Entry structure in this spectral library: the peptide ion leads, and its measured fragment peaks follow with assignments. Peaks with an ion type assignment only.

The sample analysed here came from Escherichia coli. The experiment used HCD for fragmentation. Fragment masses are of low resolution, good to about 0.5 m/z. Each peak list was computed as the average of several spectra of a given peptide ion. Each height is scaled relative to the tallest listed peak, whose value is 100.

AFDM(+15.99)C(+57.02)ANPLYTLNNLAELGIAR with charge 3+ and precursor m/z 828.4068
```text
mass = 229.16, int = 16, assignment = y2-NH3
mass = 416.37, int = 25, assignment = y4
mass = 529.39, int = 28, assignment = y5
mass = 658.47, int = 42, assignment = y6
mass = 711.59, int = 23, assignment = y7-H2O
mass = 729.52, int = 100, assignment = y7
mass = 730.41, int = 24, assignment = y7 isotope
mass = 826.40, int = 83, assignment = b7
mass = 842.55, int = 40, assignment = y8
mass = 922.32, int = 17, assignment = y17++
mass = 956.52, int = 46, assignment = y9
mass = 1036.55, int = 35, assignment = b9
mass = 1037.50, int = 19, assignment = b9 isotope
mass = 1070.63, int = 78, assignment = y10
mass = 1071.63, int = 43, assignment = y10 isotope
mass = 1183.66, int = 18, assignment = y11
mass = 1284.78, int = 22, assignment = y12
mass = 1447.91, int = 34, assignment = y13
mass = 1448.80, int = 31, assignment = y13 isotope
```
Conf.: secure